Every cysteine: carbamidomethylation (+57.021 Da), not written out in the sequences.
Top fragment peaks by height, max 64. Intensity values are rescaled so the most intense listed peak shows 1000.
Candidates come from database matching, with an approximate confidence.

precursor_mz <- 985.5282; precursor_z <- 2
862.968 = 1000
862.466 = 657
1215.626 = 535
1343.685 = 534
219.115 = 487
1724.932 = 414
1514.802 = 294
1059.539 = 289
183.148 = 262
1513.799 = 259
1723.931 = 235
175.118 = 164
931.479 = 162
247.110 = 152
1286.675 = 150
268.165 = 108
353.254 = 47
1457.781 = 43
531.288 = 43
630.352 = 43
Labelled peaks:
ion	m/z
y1 +R	175.118
y4 +EIN	531.288
y5 +V	630.352
y8 +TAE	931.479
y9 +Q	1059.539
y11 +GV	1215.626
y12 +A	1286.675
y13 +G	1343.685
y15 +GL	1513.799
y17 +PI	1723.931
y17++	862.466
b2 +M[Oxidation]V	247.110
a2	219.115
internal PIG	268.165
y17++ M+1	862.968
y15 M+1	1514.802
y17 M+1	1724.932
Sequence: M[Oxidation]VPIGLGAGVQTAEVEINR
Estimated confidence: 90%
PTMs: oxidation on M1 | Molecular formula: C84H144N24O28S | Monoisotopic mass: 1969.0303 Da | Matched intensity: 94% | Backbone bonds with an ion: 10 of 18 | Precursor neutral mass: 1969.042 Da

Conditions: Proteins were digested with trypsin. Instrument: Q Exactive.